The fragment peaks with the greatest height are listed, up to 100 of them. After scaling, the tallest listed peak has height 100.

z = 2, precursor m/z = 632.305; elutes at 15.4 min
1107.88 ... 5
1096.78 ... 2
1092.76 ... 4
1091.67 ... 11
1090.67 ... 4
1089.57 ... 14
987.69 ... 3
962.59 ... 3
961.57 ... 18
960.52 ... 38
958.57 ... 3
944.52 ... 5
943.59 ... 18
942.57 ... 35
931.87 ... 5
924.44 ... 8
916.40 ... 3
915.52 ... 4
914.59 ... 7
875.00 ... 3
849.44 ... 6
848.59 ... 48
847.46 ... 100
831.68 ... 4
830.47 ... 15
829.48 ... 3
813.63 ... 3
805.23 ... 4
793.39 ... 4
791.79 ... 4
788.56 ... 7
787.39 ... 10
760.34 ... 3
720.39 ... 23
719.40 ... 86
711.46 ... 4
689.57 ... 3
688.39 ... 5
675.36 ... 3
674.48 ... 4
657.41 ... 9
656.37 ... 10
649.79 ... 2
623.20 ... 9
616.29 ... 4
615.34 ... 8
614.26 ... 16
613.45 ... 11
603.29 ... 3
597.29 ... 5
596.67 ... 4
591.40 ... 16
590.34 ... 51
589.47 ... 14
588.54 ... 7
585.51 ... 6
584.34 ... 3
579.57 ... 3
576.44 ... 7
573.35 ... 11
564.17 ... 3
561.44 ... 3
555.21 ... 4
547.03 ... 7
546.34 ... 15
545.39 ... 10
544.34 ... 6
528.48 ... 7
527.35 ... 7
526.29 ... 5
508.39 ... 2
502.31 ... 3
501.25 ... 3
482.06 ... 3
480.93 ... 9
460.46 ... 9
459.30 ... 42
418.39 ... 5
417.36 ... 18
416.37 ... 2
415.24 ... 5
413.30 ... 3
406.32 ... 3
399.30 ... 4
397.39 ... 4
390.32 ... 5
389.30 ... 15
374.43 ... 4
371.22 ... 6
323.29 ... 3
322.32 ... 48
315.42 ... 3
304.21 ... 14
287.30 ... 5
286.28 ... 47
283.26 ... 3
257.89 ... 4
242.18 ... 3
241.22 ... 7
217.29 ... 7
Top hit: ATMLQEMHFR
Certainty: almost certain
Alternatives: -
Elemental formula: C54H86N16O15S2
Backbone bonds with an ion: 8 of 9
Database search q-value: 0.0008
Measured neutral mass: 1262.595 Da
Order not shown by the fragments: A1-T2
Annotated peaks: y2 +FR (322.32); y3 +H (459.30); y4 +M (590.34); y5 +E (719.40); y6 +Q (847.46); y7 +L (960.52); y7(2+) (480.93); y8 +M (1091.67); y8(2+) (546.34); b3 +ATM (304.21); b4 +L (417.36); b5 +Q (545.39); b6 +E (674.48); b8 +MH (942.57); b9 +F (1089.57); y4-17 (573.35); y6-18 (829.48); y6-17 (830.47); b3-18 (286.28); b4-18 (399.30); b5-18 (527.35); b6-18 (656.37); b7-18 (787.39); b8-18 (924.44); a4 (389.30); prec-18(2+) (623.20); b4 iso1 (418.39); y3 iso1 (460.46); y4 iso1 (591.40); y5 iso1 (720.39); y6 iso1 (848.59); b8 iso1 (943.59); y7 iso1 (961.57); b9 iso1 (1090.67); y8 iso1 (1092.76)

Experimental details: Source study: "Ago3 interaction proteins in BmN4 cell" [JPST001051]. The sample under study is from Bombyx mori. Conditions of this sample: strain: BmN4; material: cell lysate; extract: anti-Ago3 immunoprecipitate. enzyme=trypsin. The measurements used LTQ Orbitrap Velos as the mass spectrometer and CID for fragmentation. The fragment scans are low resolution (about ±0.5 m/z).